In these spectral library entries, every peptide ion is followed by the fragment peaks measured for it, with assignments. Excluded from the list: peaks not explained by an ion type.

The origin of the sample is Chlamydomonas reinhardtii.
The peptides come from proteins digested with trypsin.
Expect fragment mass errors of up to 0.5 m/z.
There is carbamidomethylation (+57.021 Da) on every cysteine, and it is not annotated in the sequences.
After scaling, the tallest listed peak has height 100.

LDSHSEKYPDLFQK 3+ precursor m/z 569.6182
```
mz=374.3 | relInt=60 | ion=y6++
mz=453.2 | relInt=7 | ion=b4+
mz=455.7 | relInt=21 | ion=y7++
mz=471.9 | relInt=27 | ion=b8-H2O++
mz=480.9 | relInt=53 | ion=b8++
mz=493.7 | relInt=100 | ion=y12+++
mz=532.2 | relInt=6 | ion=y13+++
mz=535.4 | relInt=17 | ion=y4+
mz=586.8 | relInt=7 | ion=b10++
mz=643.5 | relInt=7 | ion=b11++
mz=650.4 | relInt=10 | ion=y5+
mz=669.5 | relInt=7 | ion=b6+
mz=696.4 | relInt=9 | ion=y11++
mz=739.9 | relInt=27 | ion=y12++
mz=747.5 | relInt=61 | ion=y6+
mz=748.5 | relInt=24 | ion=y6+ isotope
mz=781.1 | relInt=16 | ion=b13++
mz=797.4 | relInt=37 | ion=b7+ or y13++
mz=910.5 | relInt=10 | ion=y7+
mz=960.6 | relInt=11 | ion=b8+
```
Match probability: 99%

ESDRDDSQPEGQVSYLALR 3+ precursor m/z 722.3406
```
mz=472.4 | relInt=7 | ion=y4+
mz=580.4 | relInt=17 | ion=b10++
mz=617.1 | relInt=100 | ion=y11++
mz=635.4 | relInt=12 | ion=y5+
mz=672.9 | relInt=29 | ion=b12++
mz=701.2 | relInt=13 | ion=b6-NH3+
mz=702.3 | relInt=7 | ion=b6-NH3+ isotope
mz=766.1 | relInt=13 | ion=b14++
mz=821.6 | relInt=14 | ion=y7+
mz=915.4 | relInt=15 | ion=b8-H2O+
mz=933.4 | relInt=40 | ion=b8+
mz=934.4 | relInt=22 | ion=b8+ isotope
mz=1006.6 | relInt=10 | ion=y9+
```
Match probability: 99%

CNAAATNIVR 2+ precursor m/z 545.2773
```
mz=175.1 | relInt=12 | ion=y1+
mz=258.1 | relInt=11 | ion=b2-NH3+
mz=274.1 | relInt=14 | ion=y2+
mz=275.0 | relInt=31 | ion=b2+
mz=329.1 | relInt=12 | ion=b3-NH3+
mz=346.1 | relInt=52 | ion=b3+
mz=400.1 | relInt=12 | ion=b4-NH3+
mz=417.2 | relInt=37 | ion=b4+
mz=488.2 | relInt=15 | ion=b5+
mz=501.2 | relInt=28 | ion=y4+
mz=536.1 | relInt=100 | ion=parent-H2O++
mz=571.2 | relInt=9 | ion=b6-H2O+
mz=589.3 | relInt=38 | ion=b6+
mz=590.3 | relInt=11 | ion=b6+ isotope
mz=602.3 | relInt=43 | ion=y5+
mz=603.3 | relInt=16 | ion=y5+ isotope
mz=673.3 | relInt=79 | ion=y6+
mz=674.3 | relInt=24 | ion=y6+ isotope
mz=744.4 | relInt=74 | ion=y7+
mz=745.3 | relInt=33 | ion=y7+ isotope
mz=815.4 | relInt=49 | ion=y8+
mz=915.4 | relInt=10 | ion=b9+
```
Match probability: 99%

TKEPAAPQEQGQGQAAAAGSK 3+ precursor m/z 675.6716
```
mz=359.2 | relInt=9 | ion=b3+
mz=433.3 | relInt=7 | ion=y5+
mz=504.3 | relInt=10 | ion=y6+
mz=527.4 | relInt=12 | ion=b5+
mz=537.4 | relInt=7 | ion=y12++
mz=569.3 | relInt=6 | ion=b11++
mz=575.3 | relInt=17 | ion=y7+
mz=580.4 | relInt=8 | ion=b6-H2O+
mz=598.4 | relInt=58 | ion=b6+
mz=599.3 | relInt=26 | ion=b6+ isotope
mz=633.3 | relInt=22 | ion=b12++
mz=666.2 | relInt=19 | ion=y14++
mz=703.5 | relInt=8 | ion=y8+
mz=714.4 | relInt=100 | ion=y15++
mz=750.0 | relInt=34 | ion=y16++
mz=760.4 | relInt=32 | ion=y9+
mz=797.0 | relInt=7 | ion=b16++
mz=832.5 | relInt=9 | ion=b17++
mz=834.2 | relInt=36 | ion=y18++
mz=888.5 | relInt=7 | ion=y10+
mz=898.7 | relInt=20 | ion=y19++
mz=945.5 | relInt=17 | ion=y11+
mz=946.5 | relInt=7 | ion=y11+ isotope
```
Match probability: 99%

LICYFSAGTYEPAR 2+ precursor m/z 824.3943
```
mz=343.2 | relInt=46 | ion=y3+
mz=387.2 | relInt=20 | ion=b3+
mz=472.3 | relInt=40 | ion=y4+
mz=635.3 | relInt=31 | ion=y5+
mz=697.4 | relInt=25 | ion=b5+
mz=711.5 | relInt=93 | ion=y12++
mz=736.4 | relInt=27 | ion=y6+
mz=784.6 | relInt=17 | ion=b6+
mz=793.5 | relInt=100 | ion=y7+
mz=794.4 | relInt=35 | ion=y7+ isotope
mz=815.5 | relInt=51 | ion=parent-H2O++
mz=855.5 | relInt=37 | ion=b7+
mz=856.4 | relInt=22 | ion=b7+ isotope
mz=864.5 | relInt=50 | ion=y8+
mz=865.5 | relInt=17 | ion=y8+ isotope
mz=951.6 | relInt=77 | ion=y9+
mz=952.6 | relInt=27 | ion=y9+ isotope
mz=1098.6 | relInt=57 | ion=y10+
mz=1099.6 | relInt=28 | ion=y10+ isotope
mz=1158.6 | relInt=24 | ion=b10-H2O+
mz=1176.6 | relInt=22 | ion=b10+
mz=1261.7 | relInt=32 | ion=y11+
mz=1287.7 | relInt=17 | ion=b11-H2O+
mz=1305.7 | relInt=35 | ion=b11+
mz=1306.7 | relInt=20 | ion=b11+ isotope
mz=1421.8 | relInt=18 | ion=y12+
```
Match probability: 99%

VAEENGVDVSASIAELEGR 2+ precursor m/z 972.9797
```
mz=474.3 | relInt=11 | ion=y4+
mz=583.3 | relInt=8 | ion=b6-NH3+
mz=585.5 | relInt=5 | ion=y5-H2O+
mz=603.3 | relInt=15 | ion=y5+
mz=674.4 | relInt=43 | ion=y6+
mz=675.5 | relInt=6 | ion=y6+ isotope
mz=682.3 | relInt=17 | ion=b7-NH3+
mz=699.5 | relInt=8 | ion=b7+
mz=769.5 | relInt=13 | ion=y7-H2O+
mz=787.4 | relInt=12 | ion=y7+
mz=797.4 | relInt=7 | ion=b8-NH3+
mz=814.5 | relInt=12 | ion=b8+
mz=815.5 | relInt=6 | ion=b8+ isotope
mz=874.5 | relInt=36 | ion=y8+
mz=875.5 | relInt=10 | ion=y8+ isotope
mz=888.2 | relInt=8 | ion=y17++
mz=896.4 | relInt=10 | ion=b9-NH3+
mz=897.4 | relInt=6 | ion=b9-NH3+ isotope
mz=913.5 | relInt=26 | ion=b9+
mz=914.5 | relInt=8 | ion=b9+ isotope
mz=945.6 | relInt=37 | ion=y9+
mz=946.5 | relInt=14 | ion=y9+ isotope
mz=1032.6 | relInt=100 | ion=y10+
mz=1033.6 | relInt=46 | ion=y10+ isotope
mz=1131.7 | relInt=27 | ion=y11+
mz=1132.7 | relInt=20 | ion=y11+ isotope
mz=1246.7 | relInt=86 | ion=y12+
mz=1247.7 | relInt=33 | ion=y12+ isotope
mz=1253.7 | relInt=9 | ion=b13-H2O+
mz=1254.8 | relInt=7 | ion=b13-H2O+ isotope
mz=1342.8 | relInt=6 | ion=b14+
mz=1345.8 | relInt=7 | ion=y13+
mz=1402.9 | relInt=15 | ion=y14+
mz=1403.9 | relInt=8 | ion=y14+ isotope
mz=1471.8 | relInt=8 | ion=b15+
mz=1517.0 | relInt=6 | ion=y15+
mz=1714.0 | relInt=6 | ion=b17+
```
Match probability: 99%